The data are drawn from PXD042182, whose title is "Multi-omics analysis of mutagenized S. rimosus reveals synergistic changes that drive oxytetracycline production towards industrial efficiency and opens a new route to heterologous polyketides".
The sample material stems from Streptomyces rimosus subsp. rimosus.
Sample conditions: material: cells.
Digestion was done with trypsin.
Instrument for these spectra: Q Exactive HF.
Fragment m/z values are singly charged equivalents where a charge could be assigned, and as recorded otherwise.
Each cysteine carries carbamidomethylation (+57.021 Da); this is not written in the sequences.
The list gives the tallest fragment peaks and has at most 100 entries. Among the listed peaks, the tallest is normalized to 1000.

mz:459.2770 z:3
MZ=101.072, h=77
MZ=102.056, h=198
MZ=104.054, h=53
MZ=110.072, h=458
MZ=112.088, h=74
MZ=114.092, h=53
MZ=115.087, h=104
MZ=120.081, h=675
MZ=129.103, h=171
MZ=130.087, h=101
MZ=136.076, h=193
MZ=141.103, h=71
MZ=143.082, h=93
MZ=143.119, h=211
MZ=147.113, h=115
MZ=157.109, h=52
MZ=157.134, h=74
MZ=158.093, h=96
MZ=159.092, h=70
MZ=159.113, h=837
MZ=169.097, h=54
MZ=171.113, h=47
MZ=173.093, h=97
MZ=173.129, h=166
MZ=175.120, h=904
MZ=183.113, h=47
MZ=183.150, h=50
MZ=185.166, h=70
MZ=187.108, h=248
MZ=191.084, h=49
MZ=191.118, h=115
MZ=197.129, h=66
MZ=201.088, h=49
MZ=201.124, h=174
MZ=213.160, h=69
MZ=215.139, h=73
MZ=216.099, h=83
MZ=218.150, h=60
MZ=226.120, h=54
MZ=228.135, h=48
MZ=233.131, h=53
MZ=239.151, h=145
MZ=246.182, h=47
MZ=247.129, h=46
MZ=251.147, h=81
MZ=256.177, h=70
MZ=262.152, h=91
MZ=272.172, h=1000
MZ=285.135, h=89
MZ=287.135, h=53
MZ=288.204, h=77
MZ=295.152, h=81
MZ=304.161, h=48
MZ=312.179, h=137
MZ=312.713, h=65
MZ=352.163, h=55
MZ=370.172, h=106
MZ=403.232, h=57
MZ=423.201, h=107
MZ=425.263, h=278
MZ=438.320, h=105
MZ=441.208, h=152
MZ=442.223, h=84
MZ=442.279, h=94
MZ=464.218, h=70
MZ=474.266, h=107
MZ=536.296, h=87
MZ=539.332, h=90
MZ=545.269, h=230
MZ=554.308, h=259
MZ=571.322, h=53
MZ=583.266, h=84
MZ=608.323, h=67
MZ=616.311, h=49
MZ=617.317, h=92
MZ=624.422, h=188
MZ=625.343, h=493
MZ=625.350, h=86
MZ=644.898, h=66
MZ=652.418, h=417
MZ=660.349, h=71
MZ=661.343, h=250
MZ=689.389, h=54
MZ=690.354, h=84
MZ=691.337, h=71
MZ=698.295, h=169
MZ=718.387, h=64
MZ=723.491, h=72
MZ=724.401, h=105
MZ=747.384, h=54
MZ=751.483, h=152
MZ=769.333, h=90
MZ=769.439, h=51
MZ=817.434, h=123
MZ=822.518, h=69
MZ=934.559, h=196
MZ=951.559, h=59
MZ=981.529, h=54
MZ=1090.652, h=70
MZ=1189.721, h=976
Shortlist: {"SVVRPIVAELHR": 0.99}
PTMs: none
Chemical formula: C61H106N20O16
Calculated monoisotopic mass: 1374.8096 Da
Bonds covered: 11 of 11
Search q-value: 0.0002
Protein: DUF503 domain-containing protein (SRIMR7_10710, A0ABY3YX67)
Residues: 23-34
Neutral mass: 1374.809 Da
Residues whose order the peaks leave open: none
Peaks accounted for: {"175.12": "y1 +R", "312.18": "y2 +H", "425.26": "y3 +L", "554.31": "y4 +E", "625.34": "y5 +A", "934.56": "y8 +PIV", "1090.65": "y9 +R", "1189.72": "y10 +V", "644.90": "y11^2+ +V", "187.11": "b2 +SV", "442.28": "b4 +VR", "539.33": "b5 +P", "652.42": "b6 +I", "751.48": "b7 +V", "822.52": "b8 +A", "951.56": "b9 +E", "157.11": "y1-H2O", "158.09": "y1-NH3", "295.15": "y2-NH3", "536.30": "y4-H2O", "608.32": "y5-NH3", "169.10": "b2-H2O", "159.11": "a2", "624.42": "a6", "723.49": "a7", "143.12": "internal VA-CO", "171.11": "internal VA", "173.09": "internal AE-CO", "185.17": "internal IV-CO", "201.09": "internal AE", "213.16": "internal IV", "256.18": "internal VR", "102.06": "imm E", "110.07": "imm H", "112.09": "imm R-NH3"}